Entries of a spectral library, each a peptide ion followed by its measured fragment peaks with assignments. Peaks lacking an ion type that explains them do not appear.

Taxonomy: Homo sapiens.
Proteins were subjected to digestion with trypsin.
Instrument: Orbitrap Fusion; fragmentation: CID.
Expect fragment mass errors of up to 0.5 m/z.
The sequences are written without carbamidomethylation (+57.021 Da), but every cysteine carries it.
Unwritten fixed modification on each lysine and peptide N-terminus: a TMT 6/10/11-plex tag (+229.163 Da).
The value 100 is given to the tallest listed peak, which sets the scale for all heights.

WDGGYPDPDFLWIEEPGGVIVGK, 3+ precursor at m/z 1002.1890
433.2 43 y2
478.3 33 y8(2+)
532.5 27 y3
645.6 66 y4
747.1 23 b11(2+)
757.4 22 y12(2+)
801.5 25 y6
802.5 15 y6+i
808.3 40 b5
809.5 23 b5+i
839.8 31 b12(2+)
955.7 100 y8
1020.2 19 b7
1025.8 17 b15(2+)
1180.9 44 y19(2+) or b19(2+)
1213.7 25 y10
1237.5 41 b20(2+) or y21(2+)
1286.9 44 b21(2+)
1379.5 20 b10
1492.6 35 b11
Probability: 99%

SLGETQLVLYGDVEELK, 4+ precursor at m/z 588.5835
309.7 2 y3(2+)
374.3 2 y4(2+)
376.3 45 y1
377.3 9 y1+i
489.4 14 y2
490.3 4 y2+i
510.0 18 y7(2+)
529.6 100 b8(2+)
618.3 10 y3
619.5 2 y3+i
647.8 22 y9(2+)
667.7 50 b10(2+)
697.7 34 y10(2+)
747.4 4 y4
753.9 8 y11(2+) or b12(2+)
845.5 6 b6
932.5 15 b15(2+)
958.6 3 b7
1170.6 2 b9
Probability: 99%

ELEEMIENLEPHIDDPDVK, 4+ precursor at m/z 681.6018
344.3 26 y4(2+)
376.2 54 y1
377.3 12 y1+i
401.8 6 y5(2+)
431.3 9 b5(2+)
475.3 17 y2
476.3 7 y2+i
552.4 27 b7(2+)
584.2 24 y13(3+) or y8(2+)
590.4 6 y3
609.5 20 b8(2+)
622.0 13 y14(3+)
632.7 37 y9(2+)
666.1 100 b9(2+)
687.4 5 y4
697.6 70 y10(2+)
730.3 27 b4
754.3 32 y11(2+)
802.5 15 y5
811.2 67 y12(2+)
861.4 35 b5
862.4 15 b5+i
875.9 60 y13(2+)
974.5 16 b6
1217.4 4 b8
Probability: 99%

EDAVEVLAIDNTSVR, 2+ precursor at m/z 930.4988
331.2 7 a1
359.2 13 b1
474.3 59 b2
545.2 25 b3
559.2 5 y5-17
576.3 100 y5
577.5 5 y5+i
616.3 9 a4
644.2 18 b4
691.3 16 y6
773.3 71 b5
872.4 58 b6
873.3 7 b6+i
875.4 35 y8
876.5 6 y8+i
921.4 12 prec-18(2+)
922.2 13 prec-17(2+)
985.5 44 b7
986.4 5 b7+i
988.5 29 y9
1056.5 34 b8
1087.7 38 y10
1169.6 15 b9
1198.7 5 y11-18
1216.7 35 y11
1284.8 58 b10
1285.8 7 b10+i
1315.8 24 y12
1386.6 55 y13
1387.7 19 y13+i
1501.7 23 y14
Probability: 99%

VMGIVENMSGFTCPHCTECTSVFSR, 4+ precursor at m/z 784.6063
487.1 15 b7(2+)
552.6 52 b8(2+)
595.8 17 b9(2+)
630.4 21 b4
631.3 4 b4+i
729.4 22 b5
730.5 6 b5+i
740.8 6 y12(2+)
748.5 14 b12(2+)
821.2 22 y13(2+)
858.6 12 b6
871.6 46 y14(2+)
945.6 24 b15(2+)
972.4 16 b7
1017.2 100 y17(2+)
1082.8 15 y18(2+)
1139.5 5 y19(2+)
Probability: 99%